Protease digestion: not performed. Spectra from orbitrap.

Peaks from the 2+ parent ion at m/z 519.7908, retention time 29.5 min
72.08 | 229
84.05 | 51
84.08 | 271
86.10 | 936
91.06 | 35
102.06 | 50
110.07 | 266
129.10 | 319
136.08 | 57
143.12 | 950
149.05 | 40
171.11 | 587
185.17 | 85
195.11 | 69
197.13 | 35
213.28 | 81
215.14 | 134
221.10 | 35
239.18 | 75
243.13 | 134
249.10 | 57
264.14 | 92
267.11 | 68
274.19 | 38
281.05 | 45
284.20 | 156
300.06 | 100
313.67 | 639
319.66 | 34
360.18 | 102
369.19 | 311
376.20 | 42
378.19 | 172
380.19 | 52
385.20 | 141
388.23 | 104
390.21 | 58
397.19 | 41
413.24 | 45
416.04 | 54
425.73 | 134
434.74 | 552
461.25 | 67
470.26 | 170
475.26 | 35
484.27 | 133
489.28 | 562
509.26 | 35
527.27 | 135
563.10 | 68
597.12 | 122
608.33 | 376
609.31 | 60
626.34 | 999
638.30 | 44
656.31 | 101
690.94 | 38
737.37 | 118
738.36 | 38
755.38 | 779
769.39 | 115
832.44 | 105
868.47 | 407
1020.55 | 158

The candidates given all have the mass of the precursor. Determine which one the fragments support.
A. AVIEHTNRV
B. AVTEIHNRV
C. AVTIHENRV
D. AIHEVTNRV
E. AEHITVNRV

A: AVIEHTNRV. Counting the matched b and y ions gives 14 for A, 7 for B, 7 for C, 5 for D and 4 for E.

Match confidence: 99%
Ion assignments: 84.05 immonium E-H2O, 86.10 immonium L/I, 102.06 immonium E, 110.07 immonium H, 143.12 a2, 171.11 b2, 215.14 int. IE-CO, 243.13 int. IE, 249.10 int. EH-H2O, 267.11 int. EH, 274.19 y2, 284.20 b3, 313.67 y5 2+, 369.19 y6-H2O 2+, 378.19 y6 2+, 380.19 int. IEH, 388.23 y3, 413.24 b4, 425.73 y7-H2O 2+, 434.74 y7 2+, 461.25 b8 2+, 475.26 y8-H2O 2+, 484.27 y8 2+, 489.28 y4, 509.26 int. HTNR, 608.33 y5-H2O, 609.31 y5-NH3, 626.34 y5, 737.37 y6-H2O, 738.36 y6-NH3, 755.38 y6, 868.47 y7